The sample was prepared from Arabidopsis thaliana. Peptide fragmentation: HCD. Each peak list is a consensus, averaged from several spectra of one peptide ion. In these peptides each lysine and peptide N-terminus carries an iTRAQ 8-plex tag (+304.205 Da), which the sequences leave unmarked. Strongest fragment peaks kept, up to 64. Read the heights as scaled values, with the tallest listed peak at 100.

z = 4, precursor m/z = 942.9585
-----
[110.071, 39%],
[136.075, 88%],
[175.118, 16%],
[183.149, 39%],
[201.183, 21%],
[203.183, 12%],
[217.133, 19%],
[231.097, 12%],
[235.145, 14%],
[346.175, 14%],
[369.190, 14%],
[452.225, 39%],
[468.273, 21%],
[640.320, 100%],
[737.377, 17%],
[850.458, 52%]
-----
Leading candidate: YGDPLIYVTENGFSTSGGPIPFTEAFHDYNR - 60%
Fragment ions: b3 640.32 | Imm-Y 136.08 | b5 850.46 | Imm-H 110.07 | y3 452.23 | b1 468.27 | b4 737.38 | y1 175.12 | int(PFT) 346.18 | int(TE) 231.10